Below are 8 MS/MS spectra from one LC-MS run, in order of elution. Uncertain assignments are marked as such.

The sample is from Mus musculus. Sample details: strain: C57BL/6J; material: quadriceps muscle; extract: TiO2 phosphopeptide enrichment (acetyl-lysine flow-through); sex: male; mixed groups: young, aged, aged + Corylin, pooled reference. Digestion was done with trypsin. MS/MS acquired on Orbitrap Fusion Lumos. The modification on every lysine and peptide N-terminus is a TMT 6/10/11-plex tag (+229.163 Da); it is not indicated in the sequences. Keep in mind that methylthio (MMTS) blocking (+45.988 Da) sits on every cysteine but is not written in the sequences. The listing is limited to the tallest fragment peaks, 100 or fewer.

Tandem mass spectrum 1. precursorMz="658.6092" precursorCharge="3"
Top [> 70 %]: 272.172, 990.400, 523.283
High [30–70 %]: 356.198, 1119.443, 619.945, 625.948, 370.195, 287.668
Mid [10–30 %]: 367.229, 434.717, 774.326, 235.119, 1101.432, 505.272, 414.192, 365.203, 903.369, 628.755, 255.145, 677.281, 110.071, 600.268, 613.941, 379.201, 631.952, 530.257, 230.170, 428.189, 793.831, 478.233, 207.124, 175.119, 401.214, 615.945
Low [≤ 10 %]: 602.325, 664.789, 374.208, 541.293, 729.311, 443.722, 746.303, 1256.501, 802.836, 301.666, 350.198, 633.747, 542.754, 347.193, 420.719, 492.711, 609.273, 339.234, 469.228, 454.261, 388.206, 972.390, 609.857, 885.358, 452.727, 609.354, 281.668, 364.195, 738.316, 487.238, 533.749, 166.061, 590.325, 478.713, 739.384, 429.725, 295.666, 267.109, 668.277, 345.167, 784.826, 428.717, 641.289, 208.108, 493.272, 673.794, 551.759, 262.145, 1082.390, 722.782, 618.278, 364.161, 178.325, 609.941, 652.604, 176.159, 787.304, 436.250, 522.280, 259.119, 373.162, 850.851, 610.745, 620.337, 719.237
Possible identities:
- HSSPHQ[Deamidated]S[Phospho]EDEEEPR | 90%
Annotation: 272.17: y2; 523.28: b3-H2O; 625.95: precursor-H3PO4+++; 367.23: b1; 774.33: y6; 1101.43: y9-H3PO4; 903.37: y7; 255.15: y2-NH3; 110.07: immonium H; 379.20: b5-H2O++; 530.26: y4; 230.17: whole tag; 175.12: y1; 401.21: y3; 541.29: b3; 443.72: b6-H2O++; 802.84: b12-H3PO4++; 609.27: b9-H3PO4++; 339.23: a1; 454.26: b2; 388.21: b5++; 972.39: y8-H3PO4; 885.36: y7-H2O; 452.73: b6++; 738.32: b11-H3PO4++; 487.24: b7-H3PO4++; 668.28: y11-H3PO4++; 641.29: y5-H2O; 673.79: b10-H3PO4++; 551.76: b8-H3PO4++; 262.15: b3-H2O++; 722.78: b10++; 364.16: internal PHQ[Deamidated]; 652.60: precursor-H2O+++; 787.30: b11++; 436.25: b2-H2O; 620.34: b4-H2O

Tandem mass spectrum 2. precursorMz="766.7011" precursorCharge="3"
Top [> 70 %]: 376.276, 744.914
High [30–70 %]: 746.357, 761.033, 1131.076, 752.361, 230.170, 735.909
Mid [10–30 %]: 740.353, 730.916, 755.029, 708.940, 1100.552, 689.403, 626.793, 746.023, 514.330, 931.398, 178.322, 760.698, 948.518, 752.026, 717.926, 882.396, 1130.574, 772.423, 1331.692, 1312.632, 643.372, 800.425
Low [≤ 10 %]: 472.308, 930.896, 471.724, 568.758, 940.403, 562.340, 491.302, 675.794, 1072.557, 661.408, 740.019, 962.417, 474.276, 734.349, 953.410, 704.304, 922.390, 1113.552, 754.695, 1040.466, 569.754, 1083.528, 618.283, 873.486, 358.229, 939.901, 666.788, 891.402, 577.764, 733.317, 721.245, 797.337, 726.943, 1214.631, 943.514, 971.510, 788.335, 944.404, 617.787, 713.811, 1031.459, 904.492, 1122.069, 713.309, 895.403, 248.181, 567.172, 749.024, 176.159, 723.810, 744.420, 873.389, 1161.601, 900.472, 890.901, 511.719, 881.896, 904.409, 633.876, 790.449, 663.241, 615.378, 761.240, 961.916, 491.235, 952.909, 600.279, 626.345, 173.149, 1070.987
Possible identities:
- QREEQAEPDGTEVADK and a calcium ion in place of two protons (+37.947 Da), position not fixed by the fragments | 90%
Annotation: 376.28: y1; 761.03: precursor-NH3+++; 230.17: whole tag; 514.33: b2; 760.70: precursor-H2O+++; 948.52: y7; 643.37: b3; 562.34: y3; 491.30: y2; 675.79: b9++; 661.41: y4; 962.42: y15-NH3++; 474.28: y2-NH3; 953.41: b15-NH3++; 704.30: b10++; 569.75: b7++; 618.28: b8++; 873.49: y6-H2O; 358.23: b1; 666.79: b9-H2O++; 943.51: a6; 971.51: b6; 895.40: b14-H2O++; 900.47: b5; 904.41: b14++; 790.45: y5; 615.38: a3; 961.92: b15++; 952.91: b15-H2O++; 626.35: b3-NH3

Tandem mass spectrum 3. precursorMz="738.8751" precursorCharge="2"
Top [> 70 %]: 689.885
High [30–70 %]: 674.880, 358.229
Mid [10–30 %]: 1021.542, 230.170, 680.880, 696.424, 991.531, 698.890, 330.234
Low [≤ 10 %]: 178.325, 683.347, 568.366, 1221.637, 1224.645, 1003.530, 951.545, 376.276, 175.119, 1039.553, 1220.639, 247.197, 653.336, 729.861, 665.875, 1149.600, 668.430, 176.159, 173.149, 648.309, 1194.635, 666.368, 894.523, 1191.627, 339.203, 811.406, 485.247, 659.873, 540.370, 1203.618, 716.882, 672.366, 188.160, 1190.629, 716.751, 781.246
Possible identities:
- QPLQPTGPS[Phospho]SR | 55%
- QPLQPTGPSS[Phospho]R | 45%
The fragments leave the site open.
Annotation (first sequence): 689.89: precursor-H3PO4++; 358.23: b1; 1021.54: y10-H3PO4; 230.17: whole tag; 696.42: b4; 330.23: a1; 683.35: y7-H3PO4; 568.37: b3; 951.55: b7; 175.12: y1; 668.43: a4; 894.52: b6; 339.20: internal PLQ; 811.41: y8-H3PO4; 485.25: y5-H3PO4; 540.37: a3

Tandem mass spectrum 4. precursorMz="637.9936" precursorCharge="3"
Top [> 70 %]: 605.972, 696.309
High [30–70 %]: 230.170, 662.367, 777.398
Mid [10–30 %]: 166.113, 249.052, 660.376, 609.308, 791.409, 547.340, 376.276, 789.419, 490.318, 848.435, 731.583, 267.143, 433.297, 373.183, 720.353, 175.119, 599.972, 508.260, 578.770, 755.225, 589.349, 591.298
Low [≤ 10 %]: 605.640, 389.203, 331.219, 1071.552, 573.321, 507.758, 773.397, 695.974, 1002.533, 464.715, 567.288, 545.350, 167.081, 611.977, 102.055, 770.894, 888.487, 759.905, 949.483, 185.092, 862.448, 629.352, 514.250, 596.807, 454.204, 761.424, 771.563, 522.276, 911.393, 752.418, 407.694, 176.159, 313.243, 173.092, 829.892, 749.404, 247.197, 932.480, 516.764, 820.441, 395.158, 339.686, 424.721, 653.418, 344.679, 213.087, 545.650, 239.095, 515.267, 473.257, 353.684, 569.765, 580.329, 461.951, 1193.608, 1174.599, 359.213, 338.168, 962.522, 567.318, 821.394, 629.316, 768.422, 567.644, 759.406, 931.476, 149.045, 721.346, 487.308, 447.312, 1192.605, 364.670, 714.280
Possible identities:
- EYSPAATTAEN[Deamidated]GGGK | 99%
Annotation: 230.17: whole tag; 662.37: y5; 777.40: b5; 609.31: b3; 791.41: y6; 547.34: y4; 376.28: y1; 490.32: y3; 848.44: b6; 433.30: y2; 591.30: b3-H2O; 331.22: a1; 773.40: y6-H2O; 102.06: immonium E; 949.48: b7; 862.45: y7; 522.28: b2; 749.40: a5; 820.44: a6; 359.21: b1; 931.48: b7-H2O

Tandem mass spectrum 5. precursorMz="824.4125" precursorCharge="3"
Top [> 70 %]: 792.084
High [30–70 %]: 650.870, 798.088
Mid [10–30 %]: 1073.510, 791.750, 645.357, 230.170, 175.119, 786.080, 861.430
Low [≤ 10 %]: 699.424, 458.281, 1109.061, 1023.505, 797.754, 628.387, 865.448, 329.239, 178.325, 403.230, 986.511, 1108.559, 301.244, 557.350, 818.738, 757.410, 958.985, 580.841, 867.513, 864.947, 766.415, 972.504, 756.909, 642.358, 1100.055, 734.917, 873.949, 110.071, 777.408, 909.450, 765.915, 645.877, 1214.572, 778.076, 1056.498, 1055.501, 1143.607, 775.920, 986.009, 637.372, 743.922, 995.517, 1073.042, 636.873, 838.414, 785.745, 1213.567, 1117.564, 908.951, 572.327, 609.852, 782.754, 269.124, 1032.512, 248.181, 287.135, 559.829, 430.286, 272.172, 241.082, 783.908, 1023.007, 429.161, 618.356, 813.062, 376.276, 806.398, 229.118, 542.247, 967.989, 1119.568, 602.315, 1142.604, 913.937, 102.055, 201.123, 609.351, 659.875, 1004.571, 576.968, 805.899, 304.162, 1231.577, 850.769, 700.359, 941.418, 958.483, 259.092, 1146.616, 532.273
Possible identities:
- VEVAAPAHRGTPDT[Phospho]DLEVQ[Deamidated]R | 90%
Annotation: 650.87: b11-H2O++; 791.75: precursor-H3PO4+++; 645.36: y5; 230.17: whole tag; 175.12: y1; 699.42: b5; 458.28: b2; 628.39: b4; 865.45: b15-H3PO4++ isotope; 329.24: b1; 403.23: y3; 301.24: a1; 557.35: b3; 818.74: precursor-NH3+++; 757.41: b13-H2O++ isotope; 580.84: b9++; 867.51: b7; 864.95: b15-H3PO4++; 766.42: b13++ isotope; 756.91: b13-H2O++; 110.07: immonium H; 909.45: y17-H3PO4++ isotope; 765.92: b13++; 1214.57: y11-H3PO4 isotope; 1056.50: y9-H3PO4 isotope; 1055.50: y9-H3PO4; 986.01: b17-H3PO4++; 1213.57: y11-H3PO4; 908.95: y17-H3PO4++; 572.33: b9-NH3++; 609.85: b10++ isotope; 287.14: y2-NH3; 430.29: a2; 1023.01: y19-H3PO4++; 913.94: b15++; 102.06: immonium E; 609.35: b10++; 659.88: b11++; 1004.57: b8; 304.16: y2; 958.48: y18-H3PO4++; 532.27: y4

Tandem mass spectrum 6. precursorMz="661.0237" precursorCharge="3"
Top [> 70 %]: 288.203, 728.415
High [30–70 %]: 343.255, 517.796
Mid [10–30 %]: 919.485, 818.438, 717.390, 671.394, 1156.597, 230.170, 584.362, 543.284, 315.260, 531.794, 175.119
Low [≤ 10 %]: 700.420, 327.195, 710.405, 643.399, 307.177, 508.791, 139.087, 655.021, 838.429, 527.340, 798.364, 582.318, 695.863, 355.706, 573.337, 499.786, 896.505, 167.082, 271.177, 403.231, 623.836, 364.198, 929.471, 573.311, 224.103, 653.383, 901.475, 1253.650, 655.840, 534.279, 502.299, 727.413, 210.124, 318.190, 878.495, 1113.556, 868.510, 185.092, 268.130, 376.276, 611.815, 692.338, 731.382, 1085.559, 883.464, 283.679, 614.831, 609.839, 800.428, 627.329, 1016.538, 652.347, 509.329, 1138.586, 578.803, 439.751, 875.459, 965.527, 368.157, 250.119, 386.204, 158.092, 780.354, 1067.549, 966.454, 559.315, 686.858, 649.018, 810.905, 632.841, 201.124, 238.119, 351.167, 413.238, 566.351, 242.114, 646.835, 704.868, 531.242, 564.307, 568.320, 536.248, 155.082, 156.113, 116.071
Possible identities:
- LPSGSGPAS[Dehydrated]PTTGSAVDIR | 90%
Annotation: 288.20: y2; 728.42: b6; 343.26: b1; 919.49: y9; 818.44: y8; 717.39: y7; 671.39: b5; 1156.60: y12; 230.17: whole tag; 584.36: b4; 543.28: y11++; 315.26: a1; 175.12: y1; 700.42: a6; 710.41: b6-H2O; 643.40: a5; 139.09: internal S[Dehydrated]P-CO; 655.02: precursor-H2O+++; 527.34: b3; 573.34: y5; 896.51: b8; 167.08: internal S[Dehydrated]P; 271.18: y2-NH3; 403.23: y3; 224.10: internal PSG-H2O; 653.38: b5-H2O; 901.48: y9-H2O; 1253.65: y13; 655.84: y14++; 534.28: y11-H2O++; 502.30: y4; 878.50: b8-H2O; 868.51: a8; 185.09: internal PS; 268.13: internal S[Dehydrated]PT; 1085.56: y11; 800.43: y8-H2O; 627.33: y13++; 1016.54: y10; 509.33: b3-H2O; 1138.59: y12-H2O; 578.80: y12++; 965.53: b9; 250.12: internal S[Dehydrated]PT-H2O; 386.20: y3-NH3; 158.09: y1-NH3; 1067.55: y11-H2O; 810.91: y18-H2O++; 238.12: internal PAS[Dehydrated]; 566.35: b4-H2O; 242.11: internal PSG; 646.84: y14-H2O++; 155.08: internal GP

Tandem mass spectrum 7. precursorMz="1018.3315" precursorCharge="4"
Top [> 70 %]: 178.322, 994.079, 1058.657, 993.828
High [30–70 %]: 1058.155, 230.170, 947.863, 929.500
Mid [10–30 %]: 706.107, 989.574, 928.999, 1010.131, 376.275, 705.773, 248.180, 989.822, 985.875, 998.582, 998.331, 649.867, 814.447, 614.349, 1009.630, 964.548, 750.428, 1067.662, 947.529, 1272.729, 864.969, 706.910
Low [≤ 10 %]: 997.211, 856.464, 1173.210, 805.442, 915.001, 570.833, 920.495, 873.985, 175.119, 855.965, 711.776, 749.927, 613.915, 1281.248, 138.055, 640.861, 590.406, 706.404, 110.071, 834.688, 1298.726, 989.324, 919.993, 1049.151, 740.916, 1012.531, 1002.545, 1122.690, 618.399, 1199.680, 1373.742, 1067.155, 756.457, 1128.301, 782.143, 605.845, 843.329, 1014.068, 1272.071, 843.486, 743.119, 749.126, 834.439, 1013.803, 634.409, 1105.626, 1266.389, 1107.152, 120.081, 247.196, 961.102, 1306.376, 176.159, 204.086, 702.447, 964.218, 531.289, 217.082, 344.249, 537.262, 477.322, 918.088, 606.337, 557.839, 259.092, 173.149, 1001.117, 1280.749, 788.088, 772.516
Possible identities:
- RLQESPSLSALSETQPPSPARPSVPKLS[Phospho]ITK at M+1 | 90%
- RLQESPSLSALSETQPPS[Phospho]PARPSVPKLSITK at M+1 | 5%
The fragments leave the site open.
Annotation (first sequence): 1058.66: y16-H3PO4++ isotope; 1058.16: y16-H3PO4++; 230.17: whole tag; 929.50: b15++ isotope; 929.00: b15++; 1010.13: y15-H3PO4++ isotope; 376.28: y1; 649.87: b10++; 814.45: b13++; 614.35: b9++; 1009.63: y15-H3PO4++; 750.43: b12++ isotope; 864.97: b14++; 706.91: b11++ isotope; 856.46: b14-NH3++; 805.44: b13-H2O++; 570.83: b8++; 920.50: b15-NH3++; 855.97: b14-H2O++; 749.93: b12++; 613.92: y7-H3PO4++; 1281.25: y20-H3PO4++ isotope; 640.86: b10-H2O++; 590.41: y3; 706.40: b11++; 1298.73: b10; 919.99: b15-H2O++; 740.92: b12-H2O++; 756.46: b4; 843.49: b5; 1107.15: y16++; 961.10: y14-H3PO4++; 477.32: y2; 606.34: internal PPSPAR; 1280.75: y20-H3PO4++; 772.52: y5-H3PO4

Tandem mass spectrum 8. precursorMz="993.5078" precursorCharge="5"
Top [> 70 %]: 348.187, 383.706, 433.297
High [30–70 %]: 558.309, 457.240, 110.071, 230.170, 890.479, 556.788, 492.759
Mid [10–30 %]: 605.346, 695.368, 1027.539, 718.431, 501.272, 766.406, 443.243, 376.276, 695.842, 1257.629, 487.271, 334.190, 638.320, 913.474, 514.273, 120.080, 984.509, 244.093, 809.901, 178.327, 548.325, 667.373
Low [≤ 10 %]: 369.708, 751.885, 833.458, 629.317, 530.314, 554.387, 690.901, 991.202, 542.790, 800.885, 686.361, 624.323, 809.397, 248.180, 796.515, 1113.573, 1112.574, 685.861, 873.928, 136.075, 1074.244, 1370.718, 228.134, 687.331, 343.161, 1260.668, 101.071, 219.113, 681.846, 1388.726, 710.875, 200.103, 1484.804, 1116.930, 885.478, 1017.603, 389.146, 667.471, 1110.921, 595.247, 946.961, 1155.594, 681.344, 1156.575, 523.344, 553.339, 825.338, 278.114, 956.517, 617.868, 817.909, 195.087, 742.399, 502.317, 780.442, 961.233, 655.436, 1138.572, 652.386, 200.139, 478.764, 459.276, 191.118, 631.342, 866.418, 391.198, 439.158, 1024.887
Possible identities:
- EGAAHAFAQYNLDQFTPVKIEGYEDQVLITEHGDLGN[Deamidated]GK | 98%
Annotation: 348.19: b5++; 383.71: b6++; 433.30: y2; 558.31: b4; 457.24: b7++; 110.07: immonium H; 230.17: whole tag; 890.48: y7; 556.79: b9++; 492.76: b8++; 605.35: y4; 695.37: b5; 1027.54: y8; 718.43: y5; 766.41: b6; 376.28: y1; 1257.63: y10; 487.27: b3; 638.32: b10++; 913.47: b7; 514.27: y8++; 120.08: immonium F; 984.51: b8; 244.09: internal DQ; 548.33: y3; 667.37: a5; 751.89: b12++; 833.46: y6; 629.32: y10++; 530.31: y3-H2O; 554.39: internal PVK; 800.89: b13-NH3++; 686.36: y11++ isotope; 809.40: b13++; 796.52: internal PVKIE; 1113.57: b9 isotope; 1112.57: b9; 685.86: y11++; 136.08: immonium Y; 1370.72: y11; 228.13: internal NL; 343.16: internal NLD; 101.07: immonium Q; 219.11: internal AF; 200.10: internal AQ; 885.48: a7; 667.47: internal PVKI; 946.96: b15++; 1156.58: y9; 278.11: internal YN; 956.52: a8; 195.09: internal HG; 742.40: y12++; 655.44: internal TPVK; 1138.57: y9-H2O; 200.14: internal NL-CO; 459.28: a3; 191.12: internal AF-CO; 391.20: internal YNL; 439.16: internal EHGD